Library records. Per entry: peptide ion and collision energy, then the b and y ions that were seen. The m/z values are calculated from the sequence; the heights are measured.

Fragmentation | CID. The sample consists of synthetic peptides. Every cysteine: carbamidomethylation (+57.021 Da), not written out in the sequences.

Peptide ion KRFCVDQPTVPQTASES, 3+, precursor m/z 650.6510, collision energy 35
235.0925 10 y2
285.2033 5 b2
322.1245 39 y3
346.1891 6 b5++
393.1616 6 y4
403.7025 76 b6++
467.7318 68 b7++
494.2093 32 y5
516.2582 20 b8++
566.7820 178 b9++
592.3024 20 b4
616.3162 999 b10++
622.2679 78 y6
664.8427 7 b11++
691.3708 4 b5
719.3206 341 y7
728.8719 125 b12++
779.3958 83 b13++
806.3978 52 b6
814.9143 469 b14++
818.3890 41 y8
858.4303 293 b15++
911.4254 82 y16++
919.4367 4 y9
922.9516 180 b16++
934.4564 11 b7
1016.4895 35 y10
1031.5092 3 b8
1144.5481 16 y11
1231.6252 4 b10
1259.5750 1 y12

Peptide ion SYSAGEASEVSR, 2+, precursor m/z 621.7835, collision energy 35
175.1190 7 y1
251.1026 201 b2
262.1510 171 y2
324.6692 1 y6++
338.1347 128 b3
361.2194 174 y3
389.1905 4 y7++
409.1718 64 b4
417.7012 17 y8++
453.2198 9 y9++
466.1932 46 b5
490.2620 253 y4
496.7358 467 y10++
577.2940 808 y5
578.2675 204 y11++
595.2358 216 b6
648.3311 988 y6
666.2729 164 b7
753.3050 80 b8
777.3737 286 y7
834.3952 999 y8
882.3476 75 b9
905.4323 376 y9
981.4160 138 b10
992.4644 897 y10
1068.4480 61 b11
1155.5277 1 y11

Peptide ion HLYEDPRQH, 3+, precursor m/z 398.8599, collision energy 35
126.0788 1 b2++
156.0768 21 y1
220.6219 1 y3++
251.1503 13 b2
269.1483 999 y4++
272.1317 3 b4++
284.1353 3 y2
326.6617 4 y5++
329.6452 1 b5++
378.1716 5 b6++
414.2136 2 b3
440.2365 9 y3
456.2221 2 b7++
472.7147 8 y7++
520.2514 10 b8++
529.2567 8 y8++
537.2892 1 y4
543.2562 3 b4
652.3162 1 y5
658.2831 329 b5
755.3359 1 b6
781.3588 1 y6

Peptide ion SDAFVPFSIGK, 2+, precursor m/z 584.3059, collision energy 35
203.0663 31 b2
204.1343 23 y2
274.1034 89 b3
276.1630 1 y5++
317.2183 9 y3
324.6894 1 y6++
374.2236 4 y7++
404.2504 22 y4
421.1718 150 b4
447.7578 2 y8++
483.2764 59 y9++
520.2402 495 b5
540.7899 2 y10++
551.3188 8 y5
617.2930 3 b6
648.3715 999 y6
747.4399 412 y7
764.3614 12 b7
851.3934 9 b8
894.5084 165 y8
964.4775 56 b9
965.5455 122 y9
1021.4989 5 b10
1080.5724 1 y10

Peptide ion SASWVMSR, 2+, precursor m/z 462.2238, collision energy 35
159.0764 216 b2
175.1190 43 y1
246.1084 179 b3
262.1510 203 y2
339.6732 17 y5++
383.1892 573 y6++
393.1915 688 y3
418.7078 29 y7++
432.1878 182 b4
492.2599 856 y4
531.2562 289 b5
662.2966 119 b6
678.3392 410 y5
749.3287 32 b7
765.3712 999 y6
836.4083 6 y7

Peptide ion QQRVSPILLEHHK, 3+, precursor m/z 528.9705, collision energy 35
147.1128 3 y1
207.1164 12 b3++
211.1190 63 y3++
256.6506 28 b4++
257.1244 39 b2
275.6403 201 y4++
284.1717 235 y2
300.1666 77 b5++
332.1823 131 y5++
348.6930 328 b6++
388.7243 359 y6++
405.2350 393 b7++
413.2256 67 b3
421.2306 346 y3
445.2664 39 y7++
461.7771 627 b8++
493.7927 298 y8++
512.2939 380 b4
518.3191 374 b9++
537.3087 40 y9++
550.2732 515 y4
582.8404 300 b10++
586.8430 39 y10++
599.3260 303 b5
651.3699 544 b11++
663.3573 999 y5
696.3787 57 b6
719.8993 526 b12++
728.9228 675 y12++
776.4413 729 y6
809.4628 618 b7
889.5254 119 y7
922.5469 278 b8
986.5782 47 y8
1035.6310 49 b9
1073.6102 13 y9
1164.6736 98 b10
1301.7324 21 b11

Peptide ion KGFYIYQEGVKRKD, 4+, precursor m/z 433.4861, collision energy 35
134.0448 2 y1
167.0997 1 b3++
186.1237 2 b2
234.8134 30 y6+++
262.1397 2 y2
273.6715 1 y4++
305.1734 30 b5++
320.5138 11 y8+++
323.2057 1 y5++
333.1921 12 b3
351.7165 30 y6++
374.8683 320 y9+++
386.7050 19 b6++
412.5629 86 y10+++
416.2378 46 y7++
418.2408 4 y3
438.5678 2 b11+++
480.2671 238 y8++
490.6015 2 b12+++
496.2554 458 b4
515.2556 7 b8++
515.9402 1 y12+++
533.2998 7 b13+++
534.9473 49 y13+++
546.3358 1 y4
561.7988 999 y9++
593.3006 7 b10++
609.3395 180 b5
618.3408 86 y10++
645.4042 1 y5
657.3481 2 b11++
699.8724 3 y11++
702.4257 1 y6
772.4028 7 b6
773.4066 5 y12++
831.4683 1 y7
900.4614 1 b7

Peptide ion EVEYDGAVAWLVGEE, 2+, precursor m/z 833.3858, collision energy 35
277.1030 15 y2
334.1245 183 y3
358.1609 25 b3
433.1929 172 y4
521.2242 38 b4
546.2770 725 y5
636.2512 36 b5
693.2726 15 b6
732.3563 701 y6
764.3098 376 b7
803.3934 999 y7
863.3781 755 b8
902.4618 379 y8
934.4153 627 b9
973.4989 34 y9
1030.5204 80 y10
1120.4945 643 b10
1145.5474 90 y11
1233.5786 271 b11
1308.6107 48 y12
1332.6471 490 b12
1389.6685 52 b13
1437.6532 2 y13
1518.7111 46 b14
1536.7217 10 y14